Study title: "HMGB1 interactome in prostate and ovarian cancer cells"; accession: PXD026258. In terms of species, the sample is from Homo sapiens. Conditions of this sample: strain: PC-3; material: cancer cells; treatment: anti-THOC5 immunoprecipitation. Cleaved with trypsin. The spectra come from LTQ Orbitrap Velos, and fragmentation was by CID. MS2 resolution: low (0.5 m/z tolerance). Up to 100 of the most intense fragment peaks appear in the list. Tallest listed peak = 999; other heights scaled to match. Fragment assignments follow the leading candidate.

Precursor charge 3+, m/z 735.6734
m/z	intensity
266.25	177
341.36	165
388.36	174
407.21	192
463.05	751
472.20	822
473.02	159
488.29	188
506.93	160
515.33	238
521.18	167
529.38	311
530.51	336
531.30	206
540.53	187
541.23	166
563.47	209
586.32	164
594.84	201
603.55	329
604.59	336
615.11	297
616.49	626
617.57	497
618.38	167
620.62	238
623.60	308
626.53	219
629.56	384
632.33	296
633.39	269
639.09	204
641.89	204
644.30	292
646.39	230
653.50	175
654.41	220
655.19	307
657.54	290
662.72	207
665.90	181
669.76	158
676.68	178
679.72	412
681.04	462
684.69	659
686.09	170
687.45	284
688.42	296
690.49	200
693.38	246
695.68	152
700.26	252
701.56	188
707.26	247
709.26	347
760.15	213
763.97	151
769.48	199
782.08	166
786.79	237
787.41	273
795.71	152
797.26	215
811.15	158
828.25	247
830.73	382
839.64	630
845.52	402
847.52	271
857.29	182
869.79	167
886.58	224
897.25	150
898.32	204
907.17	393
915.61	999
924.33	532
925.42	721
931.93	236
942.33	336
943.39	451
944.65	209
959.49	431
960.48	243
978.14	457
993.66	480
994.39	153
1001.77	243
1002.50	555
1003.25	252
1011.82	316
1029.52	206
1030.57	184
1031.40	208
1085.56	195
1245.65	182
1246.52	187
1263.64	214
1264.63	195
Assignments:
y5 529.38
y6 616.49
y7 687.45
y9 845.52
y11 1029.52
y13 1245.65
y13^2 623.60
y20^2 924.33
b7 644.30
b14 1263.64
b14^2 632.33
b15^2 681.04
b16^2 709.26
b17^2 760.15
b18^2 795.71
y11^2 or a6 515.33
b14 M+1 1264.63
Potential peptides:
- LASSPSTSDGGTDSPGTASPSPTK - high, 90%
Modifications: none
Molecular formula: C89H145N25O40
Calculated monoisotopic mass: 2204.0081 Da
Share of listed intensity explained: 18%
Cleavages seen: 10 of 23
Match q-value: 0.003
Protein: BTB/POZ domain-containing protein KCTD3 (KCTD3, Q9Y597)
Protein's organism: Homo sapiens
Observed mass: 2203.998 Da
Stretches of unproven order: L1-S4, P5-T7, S8-G11, T12-D13, P20-K24